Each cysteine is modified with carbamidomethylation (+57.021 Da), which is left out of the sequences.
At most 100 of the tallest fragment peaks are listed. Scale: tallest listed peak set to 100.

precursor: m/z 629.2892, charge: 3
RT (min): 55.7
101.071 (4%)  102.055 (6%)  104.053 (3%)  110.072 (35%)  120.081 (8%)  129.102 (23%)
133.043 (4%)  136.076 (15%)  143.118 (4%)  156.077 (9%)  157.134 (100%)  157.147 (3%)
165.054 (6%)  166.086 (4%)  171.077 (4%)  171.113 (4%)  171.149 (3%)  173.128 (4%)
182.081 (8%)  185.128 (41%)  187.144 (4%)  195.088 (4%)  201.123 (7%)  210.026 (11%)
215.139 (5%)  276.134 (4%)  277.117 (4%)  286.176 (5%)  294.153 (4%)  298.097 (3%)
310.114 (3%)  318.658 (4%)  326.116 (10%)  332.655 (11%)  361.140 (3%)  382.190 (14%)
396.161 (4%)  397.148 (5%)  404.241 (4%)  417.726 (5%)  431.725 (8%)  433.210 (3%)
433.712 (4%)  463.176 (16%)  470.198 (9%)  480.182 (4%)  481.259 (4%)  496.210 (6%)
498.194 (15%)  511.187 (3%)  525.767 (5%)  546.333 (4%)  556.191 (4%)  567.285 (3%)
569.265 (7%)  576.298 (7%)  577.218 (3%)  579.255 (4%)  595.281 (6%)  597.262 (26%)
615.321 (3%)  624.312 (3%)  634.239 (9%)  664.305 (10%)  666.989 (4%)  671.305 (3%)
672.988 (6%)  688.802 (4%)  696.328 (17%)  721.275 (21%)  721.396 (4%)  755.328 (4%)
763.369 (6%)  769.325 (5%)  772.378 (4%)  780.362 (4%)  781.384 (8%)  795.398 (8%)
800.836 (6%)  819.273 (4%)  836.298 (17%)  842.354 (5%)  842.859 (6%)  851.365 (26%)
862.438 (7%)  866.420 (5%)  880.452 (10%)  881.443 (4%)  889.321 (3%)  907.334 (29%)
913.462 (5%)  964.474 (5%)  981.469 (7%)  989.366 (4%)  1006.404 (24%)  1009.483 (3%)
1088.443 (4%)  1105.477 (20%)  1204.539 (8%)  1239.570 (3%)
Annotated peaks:
- 157.134: a2
- 185.128: b2
- 110.072: imm. H
- 907.334: y8
- 851.365: y16(2+)
- 1006.404: y9
- 721.275: y6
- 1105.477: y10
- 836.298: y7
- 463.176: y3
- 382.190: b8-H2O(2+)
- 332.655: b7-H2O(2+)
- 880.452: b9
- 664.305: b7-H2O
- 326.116: y2
- 634.239: y5
- 431.725: b9-H2O(2+)
- 1204.539: y11
- 120.081: imm. F
- 781.384: b8
- 862.438: b9-H2O
- 800.836: y15(2+)
- 842.859: y16-NH3(2+)
- 763.369: b8-H2O
- 397.148: int. SDGH
- 286.176: b3
- 215.139: int. LT
- 1088.443: y10-NH3
- 166.086: y1
- 294.153: int. GHV
- 171.113: int. VA
- 481.259: b10-H2O(2+)
- 133.043: imm. C(cam)
- 819.273: y7-NH3
- 195.088: int. GH
- 187.144: int. LT-CO
- 143.118: int. VA-CO
- 396.161: int. SGNH
- 577.218: y4
- 298.097: int. HC
- 889.321: y8-H2O
- 310.114: int. DGH
- 671.305: y12(2+)
- 361.140: y6(2+)
Best candidate: ALTSDGHVVVADSGNHCF (prob. 99%)
Mods: only the fixed ones
Formula: C79H120N24O28S
Theoretical neutral mass: 1884.8425 Da
Precursor error: +1.8 ppm
Share of listed intensity explained: 61%
Backbone bonds with an ion: 14 of 17
Source protein: Tripartite motif-containing protein 2 (TRIM2, Q9C040)
Location: 720-737
Protein's organism: Homo sapiens
Neutral mass: 1884.846 Da
Residues the ladder does not order: A1-L2, S4-G6

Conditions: The biological source of the sample is Homo sapiens. The sample: material: prefrontal cortex, sarkosyl-insoluble filament extract; clinical group: FTLD-TDP type C; extract: sarkosyl-insoluble, chymotrypsin digest; fraction: 2. Protease: chymotrypsin. Instrument: Q Exactive Plus, HCD.